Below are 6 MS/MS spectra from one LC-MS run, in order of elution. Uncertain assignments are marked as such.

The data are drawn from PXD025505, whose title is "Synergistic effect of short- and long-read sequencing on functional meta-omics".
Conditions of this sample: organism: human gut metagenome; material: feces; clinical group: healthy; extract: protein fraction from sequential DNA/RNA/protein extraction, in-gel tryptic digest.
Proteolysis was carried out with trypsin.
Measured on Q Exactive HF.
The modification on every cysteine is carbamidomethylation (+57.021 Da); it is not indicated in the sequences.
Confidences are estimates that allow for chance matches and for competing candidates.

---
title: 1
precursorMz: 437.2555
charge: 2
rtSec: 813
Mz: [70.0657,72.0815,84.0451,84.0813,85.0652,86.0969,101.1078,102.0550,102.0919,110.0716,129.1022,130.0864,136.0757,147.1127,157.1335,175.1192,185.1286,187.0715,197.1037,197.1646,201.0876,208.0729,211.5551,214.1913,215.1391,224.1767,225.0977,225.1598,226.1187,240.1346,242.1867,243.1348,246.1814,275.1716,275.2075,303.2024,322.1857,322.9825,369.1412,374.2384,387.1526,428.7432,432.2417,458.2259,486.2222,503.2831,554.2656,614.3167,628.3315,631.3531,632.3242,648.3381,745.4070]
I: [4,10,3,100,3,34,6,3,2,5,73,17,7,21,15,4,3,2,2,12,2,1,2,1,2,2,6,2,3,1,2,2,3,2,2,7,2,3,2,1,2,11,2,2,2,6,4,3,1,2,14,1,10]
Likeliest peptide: no reliable match

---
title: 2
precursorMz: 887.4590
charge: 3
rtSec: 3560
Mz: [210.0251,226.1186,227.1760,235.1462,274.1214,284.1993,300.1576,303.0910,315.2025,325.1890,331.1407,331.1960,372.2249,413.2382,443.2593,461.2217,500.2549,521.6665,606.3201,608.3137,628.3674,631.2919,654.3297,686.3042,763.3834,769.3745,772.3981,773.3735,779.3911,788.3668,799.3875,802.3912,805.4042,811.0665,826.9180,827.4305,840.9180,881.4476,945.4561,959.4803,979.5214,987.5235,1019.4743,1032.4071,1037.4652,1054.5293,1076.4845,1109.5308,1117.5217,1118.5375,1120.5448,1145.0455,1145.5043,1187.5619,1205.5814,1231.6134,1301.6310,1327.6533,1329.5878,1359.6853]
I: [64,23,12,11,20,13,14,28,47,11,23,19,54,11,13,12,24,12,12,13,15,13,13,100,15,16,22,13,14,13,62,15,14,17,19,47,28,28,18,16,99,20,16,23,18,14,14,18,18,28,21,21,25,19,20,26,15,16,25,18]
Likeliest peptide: LDRGEDLPQYIKDHPIYYAGPAK selected as M+1
Assignment confidence: 99%
Other candidates: none in contention
Peak assignments:
int PQ: 226.1186
y(3)+: 315.2025
y(4)+: 372.2249
y(5)+: 443.2593
y(6)+: 606.3201
b(6)+: 686.3042
b(13)-H2O++: 763.3834
y(7)+: 769.3745
b(13)++: 772.3981
b(7)+: 799.3875
b(14)++: 840.9180
p-NH3+++: 881.4476
y(9)+: 979.5214
y(17)++: 987.5235
b(10)+: 1187.5619
y(11)+: 1231.6134
y(12)+: 1359.6853

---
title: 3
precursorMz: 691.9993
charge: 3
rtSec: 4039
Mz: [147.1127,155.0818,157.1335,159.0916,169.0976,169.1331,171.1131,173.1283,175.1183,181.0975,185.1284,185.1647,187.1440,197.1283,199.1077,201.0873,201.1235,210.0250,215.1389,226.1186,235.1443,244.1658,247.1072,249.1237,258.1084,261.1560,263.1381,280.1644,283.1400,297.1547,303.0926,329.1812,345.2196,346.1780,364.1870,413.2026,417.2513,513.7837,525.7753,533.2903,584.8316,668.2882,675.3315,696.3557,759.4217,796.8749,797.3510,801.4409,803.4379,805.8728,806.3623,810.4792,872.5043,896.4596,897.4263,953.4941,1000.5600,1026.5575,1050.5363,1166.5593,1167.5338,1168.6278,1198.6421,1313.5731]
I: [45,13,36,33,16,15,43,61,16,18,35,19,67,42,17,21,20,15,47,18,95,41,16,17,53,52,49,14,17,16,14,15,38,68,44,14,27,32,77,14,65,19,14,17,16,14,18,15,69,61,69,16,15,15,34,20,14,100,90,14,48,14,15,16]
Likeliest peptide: VYTVPTVDDWTKYEDNK selected as M+1
Assignment confidence: 99%
Other candidates: none in contention
Peak assignments:
y(1)+: 147.1127
W immonium: 159.0916
a(2)+: 235.1443
y(2)+: 261.1560
b(2)+: 263.1381
b(3)-H2O+: 346.1780
b(3)+: 364.1870
int PTVD: 413.2026
y(5)+: 668.2882
y(13)-H2O++: 796.8749
y(13)-NH3++: 797.3510
y(13)++: 805.8728
y(7)+: 897.4263
y(10)+: 1313.5731

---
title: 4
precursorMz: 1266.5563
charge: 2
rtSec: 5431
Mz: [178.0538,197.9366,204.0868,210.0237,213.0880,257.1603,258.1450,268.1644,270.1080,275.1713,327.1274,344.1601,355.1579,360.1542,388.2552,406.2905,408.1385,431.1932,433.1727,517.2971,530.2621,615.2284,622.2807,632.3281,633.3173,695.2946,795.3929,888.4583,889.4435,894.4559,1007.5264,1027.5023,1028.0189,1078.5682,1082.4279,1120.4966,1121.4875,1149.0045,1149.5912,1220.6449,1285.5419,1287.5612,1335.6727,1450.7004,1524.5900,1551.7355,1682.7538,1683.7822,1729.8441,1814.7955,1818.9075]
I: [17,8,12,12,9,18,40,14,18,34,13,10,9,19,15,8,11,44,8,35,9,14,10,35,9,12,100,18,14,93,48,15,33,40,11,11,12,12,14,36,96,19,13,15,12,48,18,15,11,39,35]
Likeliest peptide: AYGPDGCQMTDDAAAIVYDEIQK selected as M+1
Assignment confidence: 99%
Other candidates: none in contention
Peak assignments:
int PD: 213.0880
y(2)-H2O+: 257.1603
y(2)-NH3+: 258.1450
int GPD: 270.1080
y(2)+: 275.1713
int GPDG: 327.1274
y(3)+: 388.2552
int YDE: 408.1385
int YGPD: 433.1727
y(4)+: 517.2971
y(5)+: 632.3281
y(6)+: 795.3929
y(7)+: 894.4559
y(8)+: 1007.5264
y(9)+: 1078.5682
y(20)++: 1120.4966
y(21)++: 1149.0045
y(11)+: 1220.6449
y(12)+: 1335.6727
y(13)+: 1450.7004
b(15)+: 1524.5900
y(14)+: 1551.7355

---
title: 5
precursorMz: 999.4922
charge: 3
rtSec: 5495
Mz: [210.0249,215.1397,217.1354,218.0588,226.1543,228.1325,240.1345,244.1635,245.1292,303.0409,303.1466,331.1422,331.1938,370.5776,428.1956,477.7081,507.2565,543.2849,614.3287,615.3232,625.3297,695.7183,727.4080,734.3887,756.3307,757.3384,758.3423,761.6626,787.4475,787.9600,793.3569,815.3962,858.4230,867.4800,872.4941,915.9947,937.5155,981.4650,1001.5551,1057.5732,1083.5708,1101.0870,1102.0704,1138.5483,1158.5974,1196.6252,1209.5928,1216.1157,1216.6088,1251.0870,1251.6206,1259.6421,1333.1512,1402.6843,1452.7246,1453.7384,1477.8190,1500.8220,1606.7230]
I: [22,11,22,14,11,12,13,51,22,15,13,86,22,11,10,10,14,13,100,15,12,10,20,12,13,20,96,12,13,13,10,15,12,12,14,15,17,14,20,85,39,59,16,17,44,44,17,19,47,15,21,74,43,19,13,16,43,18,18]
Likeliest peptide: LGCFSDDSPWSGITERPLHILPWSPK selected as M+1
Assignment confidence: 90%
Other candidates: none in contention
Peak assignments:
int IT: 215.1397
int GC: 218.0588
y(2)-H2O+: 226.1543
y(2)+: 244.1635
a(3)+: 303.1466
b(3)+: 331.1422
y(3)+: 331.1938
y(5)+: 614.3287
y(6)+: 727.4080
y(13)++: 787.4475
y(15)++: 872.4941
y(16)++: 915.9947
y(18)++: 1057.5732
y(19)++: 1101.0870
y(20)++: 1158.5974
y(21)++: 1216.1157
y(21)++ isotope: 1216.6088
y(22)++: 1259.6421
b(23)++: 1333.1512

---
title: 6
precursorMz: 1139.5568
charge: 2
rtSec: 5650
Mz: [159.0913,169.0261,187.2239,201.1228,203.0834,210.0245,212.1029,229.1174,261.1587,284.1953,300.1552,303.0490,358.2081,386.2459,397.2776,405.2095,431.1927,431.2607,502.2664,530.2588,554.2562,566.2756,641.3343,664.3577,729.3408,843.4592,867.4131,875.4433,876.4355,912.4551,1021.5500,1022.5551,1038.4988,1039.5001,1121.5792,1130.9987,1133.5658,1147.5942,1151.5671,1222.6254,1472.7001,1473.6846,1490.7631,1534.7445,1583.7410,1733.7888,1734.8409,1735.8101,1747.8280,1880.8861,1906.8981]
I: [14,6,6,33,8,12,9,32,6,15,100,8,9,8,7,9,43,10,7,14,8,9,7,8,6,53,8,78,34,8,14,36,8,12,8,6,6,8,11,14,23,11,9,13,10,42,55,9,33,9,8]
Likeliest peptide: DIAMVFQSYALYPHMTVYK selected as M+1
Assignment confidence: 99%
Other candidates: none in contention
Peak assignments:
a(2)+: 201.1228
int AM: 203.0834
b(2)+: 229.1174
b(3)+: 300.1552
b(4)+: 431.1927
a(5)+: 502.2664
b(5)+: 530.2588
int PHMTV: 566.2756
y(5)+: 641.3343
y(7)+: 875.4433
y(8)+: 1038.4988
y(8)+ isotope: 1039.5001
y(9)-H2O+: 1133.5658
y(9)+: 1151.5671
y(10)+: 1222.6254
y(12)+: 1472.7001
y(13)-NH3+: 1583.7410
y(14)+: 1747.8280